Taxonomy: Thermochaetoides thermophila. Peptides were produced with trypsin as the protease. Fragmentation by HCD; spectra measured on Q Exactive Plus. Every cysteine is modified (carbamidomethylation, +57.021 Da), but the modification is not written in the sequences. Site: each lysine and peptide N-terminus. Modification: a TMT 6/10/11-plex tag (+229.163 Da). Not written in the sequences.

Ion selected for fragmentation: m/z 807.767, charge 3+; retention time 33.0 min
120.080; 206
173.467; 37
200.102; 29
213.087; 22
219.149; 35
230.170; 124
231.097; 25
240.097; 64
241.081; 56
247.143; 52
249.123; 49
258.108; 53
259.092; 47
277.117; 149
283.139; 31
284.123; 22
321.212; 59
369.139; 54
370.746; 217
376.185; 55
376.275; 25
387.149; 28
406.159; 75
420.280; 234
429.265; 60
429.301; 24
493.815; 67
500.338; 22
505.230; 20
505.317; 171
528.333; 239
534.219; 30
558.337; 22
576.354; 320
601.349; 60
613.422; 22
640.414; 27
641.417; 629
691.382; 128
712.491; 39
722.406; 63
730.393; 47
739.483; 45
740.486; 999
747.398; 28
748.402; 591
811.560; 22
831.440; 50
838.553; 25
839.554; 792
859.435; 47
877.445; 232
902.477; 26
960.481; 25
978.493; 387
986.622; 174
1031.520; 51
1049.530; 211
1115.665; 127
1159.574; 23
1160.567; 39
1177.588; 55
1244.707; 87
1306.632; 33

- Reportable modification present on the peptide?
  None to report.

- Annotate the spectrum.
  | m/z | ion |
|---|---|
| 120.080 | imm(F) |
| 200.102 | int(QA) |
| 213.087 | int(TE-18) |
| 219.149 | int(VF-28) |
| 230.170 | cleaved tag |
| 231.097 | int(TE) |
| 240.097 | int(EQ-18) |
| 241.081 | int(EE-18) |
| 247.143 | int(VF) |
| 249.123 | int(FE-28) |
| 258.108 | int(EQ) |
| 259.092 | int(EE) |
| 277.117 | int(FE) |
| 369.139 | int(EEQ-18) |
| 376.185 | int(VFE) |
| 387.149 | int(EEQ) |
| 406.159 | int(FEE) |
| 429.265 | b3 |
| 429.301 | int(AK) |
| 500.338 | a4 |
| 505.230 | int(VFEE) |
| 505.317 | y2 |
| 528.333 | b4 |
| 534.219 | int(FEEQ) |
| 576.354 | y3 |
| 601.349 | int(GDAK) |
| 613.422 | a5 |
| 641.417 | b5 |
| 691.382 | y4 |
| 712.491 | a6 |
| 730.393 | y5-18 |
| 740.486 | b6 |
| 748.402 | y5 |
| 811.560 | a7 |
| 839.554 | b7 |
| 859.435 | y6-18 |
| 877.445 | y6 |
| 960.481 | y7-18 |
| 978.493 | y7 |
| 986.622 | b8 |
| 1031.520 | y8-18 |
| 1049.530 | y8 |
| 1115.665 | b9 |
| 1159.574 | y9-18 |
| 1160.567 | y9-17 |
| 1177.588 | y9 |
| 1244.707 | b10 |
| 1306.632 | y10 |

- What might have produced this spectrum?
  {"AGAVLVVFEEQATEGDAKE": "firm, 99%"}

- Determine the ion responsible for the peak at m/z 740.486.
  m/z 740.486 = b6; the first 6 residues (AGAVLV), charge 1+.

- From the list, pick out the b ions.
  b3, b4, b5, b6, b7, b8, b9 and b10.

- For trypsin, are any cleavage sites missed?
  1, on the C-terminal side of K18.